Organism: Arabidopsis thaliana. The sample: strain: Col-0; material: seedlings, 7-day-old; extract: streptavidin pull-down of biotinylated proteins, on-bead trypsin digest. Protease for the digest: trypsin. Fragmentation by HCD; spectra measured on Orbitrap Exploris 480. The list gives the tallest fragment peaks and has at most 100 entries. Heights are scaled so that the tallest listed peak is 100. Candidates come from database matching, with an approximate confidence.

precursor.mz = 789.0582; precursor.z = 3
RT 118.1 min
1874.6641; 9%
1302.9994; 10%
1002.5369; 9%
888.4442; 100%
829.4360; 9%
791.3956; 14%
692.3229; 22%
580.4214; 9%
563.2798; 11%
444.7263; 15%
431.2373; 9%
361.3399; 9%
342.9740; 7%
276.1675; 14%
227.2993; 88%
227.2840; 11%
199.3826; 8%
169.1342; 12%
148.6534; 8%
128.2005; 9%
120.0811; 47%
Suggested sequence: TEGDTIIVMDAFALPVEGTETR (confidence 0.90)
Mods: none
Formula: C102H165N25O37S
Theoretical neutral mass: 2364.1519 Da
Matched intensity: 54%
Protein: COP9 signalosome complex subunit 5a (CSN5A, Q8LAZ7)
Residues: 89-110
Precursor neutral mass: 2364.153 Da
Order not shown by the fragments: T1-V8, M9-L14, G18-E20, T21-R22
Marked peaks: 120.0811 is F immonium; 276.1675 is y2+; 444.7263 is y8++; 563.2798 is y5+; 692.3229 is y6+; 791.3956 is y7+; 829.4360 is b8+; 888.4442 is y8+